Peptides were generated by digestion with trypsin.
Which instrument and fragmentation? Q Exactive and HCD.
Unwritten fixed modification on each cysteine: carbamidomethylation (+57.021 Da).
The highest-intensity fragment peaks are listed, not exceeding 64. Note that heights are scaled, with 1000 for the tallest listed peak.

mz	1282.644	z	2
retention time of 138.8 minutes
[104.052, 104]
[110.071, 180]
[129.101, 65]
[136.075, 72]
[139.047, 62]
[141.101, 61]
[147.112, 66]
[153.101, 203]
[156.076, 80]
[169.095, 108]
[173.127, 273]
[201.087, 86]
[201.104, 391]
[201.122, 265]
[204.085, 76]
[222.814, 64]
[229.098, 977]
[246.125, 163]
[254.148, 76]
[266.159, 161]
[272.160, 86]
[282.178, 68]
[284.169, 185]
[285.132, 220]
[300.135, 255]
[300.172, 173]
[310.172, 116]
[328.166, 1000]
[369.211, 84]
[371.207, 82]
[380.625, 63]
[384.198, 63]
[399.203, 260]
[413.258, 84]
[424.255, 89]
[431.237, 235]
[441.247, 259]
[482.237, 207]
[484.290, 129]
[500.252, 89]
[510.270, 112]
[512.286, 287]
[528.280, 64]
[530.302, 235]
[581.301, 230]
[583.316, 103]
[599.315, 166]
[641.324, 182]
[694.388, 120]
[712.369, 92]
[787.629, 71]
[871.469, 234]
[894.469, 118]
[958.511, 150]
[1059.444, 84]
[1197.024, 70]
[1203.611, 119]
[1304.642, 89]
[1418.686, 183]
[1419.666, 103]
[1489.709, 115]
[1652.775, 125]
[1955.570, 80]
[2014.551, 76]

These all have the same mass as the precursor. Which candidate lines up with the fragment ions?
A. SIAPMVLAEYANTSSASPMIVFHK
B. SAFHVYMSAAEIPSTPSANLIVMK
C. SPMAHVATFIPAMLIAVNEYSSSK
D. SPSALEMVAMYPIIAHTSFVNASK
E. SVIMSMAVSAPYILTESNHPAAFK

SIAPMVLAEYANTSSASPMIVFHK (A). Matches among the b and y ions: 14 for A, 2 for B, 1 for C, 1 for D and 3 for E.

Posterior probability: 0.99
Peak annotations:
147.112,y1
284.169,y2
431.237,y3
530.302,y4
871.469,y7
958.511,y8
1203.611,y11
1304.642,y12
1418.686,y13
1489.709,y14
1652.775,y15
201.122,b2
272.160,b3
369.211,b4
500.252,b5
599.315,b6
129.101,y1-H2O
266.159,y2-H2O
254.148,b3-H2O
482.237,b5-H2O
581.301,b6-H2O
694.388,b7-H2O
894.469,b9-H2O
173.127,a2
282.178,internal IAP
300.135,internal APM
328.166,internal PMV
384.198,internal VFH
399.203,internal APMV
441.247,internal PMVL
512.286,internal PMVLA
641.324,internal PMVLAE
104.052,imm(M)
110.071,imm(H)
136.075,imm(Y)